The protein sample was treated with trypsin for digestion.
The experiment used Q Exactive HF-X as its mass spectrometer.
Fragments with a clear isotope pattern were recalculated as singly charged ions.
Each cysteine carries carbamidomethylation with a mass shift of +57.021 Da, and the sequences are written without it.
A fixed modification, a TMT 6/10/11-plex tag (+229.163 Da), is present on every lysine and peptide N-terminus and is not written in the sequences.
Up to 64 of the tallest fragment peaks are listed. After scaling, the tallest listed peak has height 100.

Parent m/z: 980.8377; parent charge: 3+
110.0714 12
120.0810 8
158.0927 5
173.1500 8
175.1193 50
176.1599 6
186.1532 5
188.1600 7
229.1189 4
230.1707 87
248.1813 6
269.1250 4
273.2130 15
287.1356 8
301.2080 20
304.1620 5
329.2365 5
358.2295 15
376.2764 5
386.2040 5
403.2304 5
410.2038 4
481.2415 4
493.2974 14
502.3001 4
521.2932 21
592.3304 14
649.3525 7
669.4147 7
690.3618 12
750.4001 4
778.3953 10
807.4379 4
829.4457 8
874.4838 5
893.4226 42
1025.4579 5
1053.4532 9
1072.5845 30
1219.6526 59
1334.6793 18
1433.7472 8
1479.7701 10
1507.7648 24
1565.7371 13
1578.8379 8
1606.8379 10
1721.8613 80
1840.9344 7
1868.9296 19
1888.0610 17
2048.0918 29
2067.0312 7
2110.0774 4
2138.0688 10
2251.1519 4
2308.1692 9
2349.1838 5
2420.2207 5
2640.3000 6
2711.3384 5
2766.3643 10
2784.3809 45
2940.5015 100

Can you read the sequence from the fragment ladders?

The neutral mass of the precursor (m/z 980.8377, 3+) is 2939.491 Da.

For the y series, read from the C-terminus and start from water plus a proton (19.018):
y1 175.1193: +156.1015 = R
y2 304.1620: +129.0427 = E
y3 403.2304: +99.0684 = V
y4 502.3001: +99.0697 = V
y6 690.3618: +188.0617 = possibly G + M, or S + T
y8 874.4838: +184.1220 = possibly A + L/I
y10 1072.5845: +198.1007 = possibly P + T
y11 1219.6526: +147.0681 = F
y12 1334.6793: +115.0267 = D
y13 1433.7472: +99.0679 = V
y15 1888.0610: +454.3138 = possibly K(+229.16) + P
y16 2048.0918: +160.0308 = C(+57.02)
y 2349.1838: +301.0920 = possibly D + W
y 2420.2207: +71.0369 = A
y 2640.3000: +220.0793 = possibly G + Y
Whole peptide (MH+) minus the last y ion: 300.20 = A with the terminal +229.16

Take a proton (1.007) as the start and read the b series from the N-terminus:
b1 301.2080: +300.2007 = A with the terminal +229.16
b2 358.2295: +57.0215 = G
b3 521.2932: +163.0637 = Y
b4 592.3304: +71.0372 = A
b5 649.3525: +57.0221 = G
b6 778.3953: +129.0428 = E
b7 893.4226: +115.0273 = D
b8 1053.4532: +160.0306 = C(+57.02)
b10 1507.7648: +454.3116 = possibly K(+229.16) + P
b11 1606.8379: +99.0731 = V
b12 1721.8613: +115.0234 = D
b13 1868.9296: +147.0683 = F
b15 2067.0312: +198.1016 = possibly P + T
b16 2138.0688: +71.0376 = A
b17 2251.1519: +113.0831 = L/I
b18 2308.1692: +57.0173 = G

Across the two ladders, b 2308.1692 to the complement of y 502.3001: 131.04 = M

These steps get as far as AGYAGEDC<gap 454.3116>VDF<gap 198.1016>ALGMVVER, leaving the gaps open. Any L could be I.

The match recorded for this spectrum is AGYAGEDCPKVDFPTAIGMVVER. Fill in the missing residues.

454.3116 = PK(tmt) (calculated 454.311)
198.1016 = PT (calculated 198.100)
Its calculated mass is 2939.493 Da, and the precursor gives 2939.491.

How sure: confident
Assignments: 120.08 [imm(F)], 158.09 [y1-NH3], 175.12 [y1], 229.12 [internal VE], 230.17 [tag ion], 273.21 [a1], 287.14 [y2-NH3], 301.21 [b1], 304.16 [y2], 358.23 [b2], 386.20 [y3-NH3], 403.23 [y3], 493.30 [a3], 502.30 [y4], 521.29 [b3], 592.33 [b4], 649.35 [b5], 669.41 [internal PKVD], 690.36 [y6], 750.40 [a6], 778.40 [b6], 874.48 [y8], 893.42 [b7], 1025.46 [a8], 1053.45 [b8], 1072.58 [y10], 1219.65 [y11], 1334.68 [y12], 1433.75 [y13], 1479.77 [a10], 1507.76 [b10], 1578.84 [a11], 1606.84 [b11], 1721.86 [b12], 1840.93 [a13], 1868.93 [b13], 1888.06 [y15], 2048.09 [y16], 2067.03 [b15], 2110.08 [a16], 2138.07 [b16], 2251.15 [b17], 2308.17 [b18], 2349.18 [y19], 2420.22 [y20], 2640.30 [y22], 2940.50 [precursor]